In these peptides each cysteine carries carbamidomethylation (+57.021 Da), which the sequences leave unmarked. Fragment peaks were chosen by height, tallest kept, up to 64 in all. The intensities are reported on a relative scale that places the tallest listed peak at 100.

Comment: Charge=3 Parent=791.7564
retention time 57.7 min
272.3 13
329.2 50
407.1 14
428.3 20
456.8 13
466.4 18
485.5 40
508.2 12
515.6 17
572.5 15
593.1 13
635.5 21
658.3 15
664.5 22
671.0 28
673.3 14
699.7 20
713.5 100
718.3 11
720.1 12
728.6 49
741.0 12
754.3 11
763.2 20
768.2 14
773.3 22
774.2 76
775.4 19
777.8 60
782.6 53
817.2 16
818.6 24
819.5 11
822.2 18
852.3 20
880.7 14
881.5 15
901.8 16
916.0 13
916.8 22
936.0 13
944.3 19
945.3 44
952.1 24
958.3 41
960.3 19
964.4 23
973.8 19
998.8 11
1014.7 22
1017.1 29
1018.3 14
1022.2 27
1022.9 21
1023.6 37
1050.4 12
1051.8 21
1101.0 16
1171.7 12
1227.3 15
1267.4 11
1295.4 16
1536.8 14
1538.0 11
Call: EVLLSAGAFQSPQ(+0.98)LLM(+15.99)VSGVGPR
Certainty: 0.30
Next best: EVLLSAGAFQ(+0.98)SPQLLM(+15.99)VSGVGPR [0.25]; EVILSAGAFQ(+0.98)SPQLLM(+15.99)VSGVGPR [0.25]; EVLLSAGAFQSPQLLM(+15.99)VSGVGPR via the M+1 peak [0.10]
Fragment assignments for the first candidate: 272.3 = y2, 329.2 = y3, 428.3 = y4, 466.4 = y9++, 485.5 = y5, 572.5 = y6, 817.2 = y15++, 818.6 = y8, 819.5 = y8 iso1, 852.3 = b16++ or y16++, 901.8 = b17++, 916.8 = y18++, 945.3 = b18++, 960.3 = y19++, 973.8 = b19++, 1051.8 = b21++

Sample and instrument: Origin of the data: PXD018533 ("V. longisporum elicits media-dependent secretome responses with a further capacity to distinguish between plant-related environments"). The sample derives from Verticillium longisporum. The sample was digested using trypsin. Spectra were acquired by CID fragmentation; the instrument was LTQ Orbitrap Velos. MS2 resolution: low (0.5 m/z tolerance).